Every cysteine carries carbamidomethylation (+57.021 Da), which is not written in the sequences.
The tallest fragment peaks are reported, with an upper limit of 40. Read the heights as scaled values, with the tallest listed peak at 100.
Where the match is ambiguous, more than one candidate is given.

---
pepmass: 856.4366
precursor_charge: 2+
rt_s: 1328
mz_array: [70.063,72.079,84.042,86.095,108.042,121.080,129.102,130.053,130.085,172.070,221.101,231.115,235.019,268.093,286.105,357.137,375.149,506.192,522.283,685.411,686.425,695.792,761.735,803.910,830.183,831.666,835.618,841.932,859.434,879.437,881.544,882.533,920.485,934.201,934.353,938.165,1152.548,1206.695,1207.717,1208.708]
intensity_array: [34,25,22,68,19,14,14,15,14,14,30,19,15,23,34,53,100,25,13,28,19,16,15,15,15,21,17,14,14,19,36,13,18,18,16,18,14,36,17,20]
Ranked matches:
* (ac)-SSSAMPDIPVPLTNLK, probability 90%
Cleavages seen: 4 of 15 | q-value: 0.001 | Neutral mass: 1710.859 Da | Order not fixed by the main ion series: S1-A4, P6-I8, P9-V10, P11-K16
Assigned peaks:
imm. P: 70.063
imm. V: 72.079
imm. L/I: 86.095
y1-H2O: 129.102
y1-NH3: 130.085
b3-H2O: 286.105
b4-H2O: 357.137
b4: 375.149
b5: 506.192
y6: 685.411
y8: 881.544
y11: 1206.695

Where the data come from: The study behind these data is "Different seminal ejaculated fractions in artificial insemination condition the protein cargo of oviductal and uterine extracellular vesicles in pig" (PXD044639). Species of origin: Sus scrofa domesticus. Sows were inseminated with one of three cumulative boar ejaculate fractions (F1 sperm-rich fraction; F2 F1 plus intermediate fraction; F3 F2 plus post-sperm-rich fraction) or left non-inseminated as controls, with five sows per group. Six days later, extracellular vesicles were isolated from oviductal and uterine flushings and their protein cargo was profiled. These runs appear to be oviductal samples, with the four groups coded A–D. Conditions of this sample: strain: Large White x Landrace crossbred sows; time: day 6 after onset of estrus or insemination; method: Agilent 6550 Q-TOF, reversed-phase C18, positive ESI, auto MS/MS. The sample was digested using trypsin. Method used for fragmentation: CID.